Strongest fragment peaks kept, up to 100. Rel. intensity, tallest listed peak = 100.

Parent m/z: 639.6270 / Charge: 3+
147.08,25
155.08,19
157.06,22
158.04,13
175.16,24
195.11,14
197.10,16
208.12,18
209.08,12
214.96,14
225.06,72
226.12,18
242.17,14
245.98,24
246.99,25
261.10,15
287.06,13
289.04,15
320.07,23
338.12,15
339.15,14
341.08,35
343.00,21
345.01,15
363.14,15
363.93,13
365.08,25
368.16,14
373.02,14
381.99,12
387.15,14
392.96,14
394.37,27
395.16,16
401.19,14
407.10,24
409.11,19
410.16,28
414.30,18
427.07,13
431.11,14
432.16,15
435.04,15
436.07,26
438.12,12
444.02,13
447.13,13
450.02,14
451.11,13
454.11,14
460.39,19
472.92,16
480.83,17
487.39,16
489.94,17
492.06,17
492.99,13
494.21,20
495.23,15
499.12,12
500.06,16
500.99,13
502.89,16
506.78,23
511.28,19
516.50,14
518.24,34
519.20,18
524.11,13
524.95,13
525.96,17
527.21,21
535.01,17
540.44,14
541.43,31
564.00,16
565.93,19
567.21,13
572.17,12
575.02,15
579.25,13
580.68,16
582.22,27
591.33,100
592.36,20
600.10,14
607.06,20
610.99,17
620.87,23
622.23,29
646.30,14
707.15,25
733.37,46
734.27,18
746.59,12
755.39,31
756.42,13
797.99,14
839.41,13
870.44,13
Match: SHLS(ph)PSQTEHSQPFVR
Match probability: 85%
Competing matches: SHLSPS(ph)QTEHSQPFVR (confidence 5%); SHLSPSQT(ph)EHSQPFVR (confidence 5%)
Formula: C79H122N25O29P
Monoisotopic mass: 1915.8578 Da
Mass error: +0.7 ppm
Matched intensity: 19%
Protein's organism: Mus musculus
Stretches of unproven order: S1-H2, S4-E9, P13-V15
Peak annotations for the first candidate: 175.16 [y1], 197.10 [a2], 225.06 [b2], 338.12 [b3], 518.24 [y4], 591.33 [b6-H3PO4], 592.36 [b6-H3PO4 isotope], 646.30 [y5], 733.37 [y6], 734.27 [y6 isotope], 870.44 [y7]

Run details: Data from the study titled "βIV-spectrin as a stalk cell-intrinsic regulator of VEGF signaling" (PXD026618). The sample analysed here came from Mus musculus. Measured on Orbitrap Fusion Lumos. Expect fragment mass errors of up to 0.5 m/z.